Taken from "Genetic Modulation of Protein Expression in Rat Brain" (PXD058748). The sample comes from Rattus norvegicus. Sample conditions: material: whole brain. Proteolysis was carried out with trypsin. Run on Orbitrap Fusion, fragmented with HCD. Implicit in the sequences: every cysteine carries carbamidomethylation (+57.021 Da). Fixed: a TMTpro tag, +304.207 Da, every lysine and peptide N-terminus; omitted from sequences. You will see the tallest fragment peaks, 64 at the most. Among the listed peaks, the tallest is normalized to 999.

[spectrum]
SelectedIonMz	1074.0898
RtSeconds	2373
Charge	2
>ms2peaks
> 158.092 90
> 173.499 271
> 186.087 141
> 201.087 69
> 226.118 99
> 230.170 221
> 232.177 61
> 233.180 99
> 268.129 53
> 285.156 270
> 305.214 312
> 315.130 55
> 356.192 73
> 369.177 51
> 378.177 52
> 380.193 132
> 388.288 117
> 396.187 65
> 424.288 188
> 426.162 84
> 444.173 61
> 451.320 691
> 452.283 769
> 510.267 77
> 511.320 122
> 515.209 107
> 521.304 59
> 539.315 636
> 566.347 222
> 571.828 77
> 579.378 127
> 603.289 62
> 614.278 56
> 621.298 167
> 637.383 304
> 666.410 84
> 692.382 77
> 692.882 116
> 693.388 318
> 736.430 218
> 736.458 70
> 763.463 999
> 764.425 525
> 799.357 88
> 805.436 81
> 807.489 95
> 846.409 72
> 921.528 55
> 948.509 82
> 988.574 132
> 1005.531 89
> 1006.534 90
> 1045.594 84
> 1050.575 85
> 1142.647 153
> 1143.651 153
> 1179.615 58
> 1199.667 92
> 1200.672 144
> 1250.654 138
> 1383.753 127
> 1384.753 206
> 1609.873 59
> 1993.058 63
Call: FSPGAPSGPGPQPSQK (confidence 99%)
Mods: only the fixed ones
Elemental formula: C84[13C]14H153N21[15N]4O28
Calculated mass: 2146.1668 Da
Matched intensity: 64%
Bonds covered: 12 of 15
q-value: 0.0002
Source protein: Zyxin (Zyx, D4A7U1)
Species: Rattus norvegicus
Precursor neutral mass: 2146.165 Da
Order taken from the database: P3-G4, P6-S7, P11-Q12
Interpreted peaks: {"226.12": "internal-PQ", "305.21": "tag ion", "380.19": "internal-PGPQ", "396.19": "internal-PSGPG", "424.29": "a1", "451.32": "y1", "452.28": "b1", "511.32": "a2", "521.30": "b2-18", "539.32": "b2", "571.83": "y8^2+", "579.38": "y2", "666.41": "y3", "692.38": "y11^2+", "692.88": "y11^2+ iso1", "693.39": "b4", "736.43": "a5", "763.46": "y4", "764.43": "b5", "948.51": "b7", "988.57": "y6", "1005.53": "b8", "1006.53": "b8 iso1", "1045.59": "y7", "1142.65": "y8", "1143.65": "y8 iso1", "1199.67": "y9", "1383.75": "y11", "1384.75": "y11 iso1"}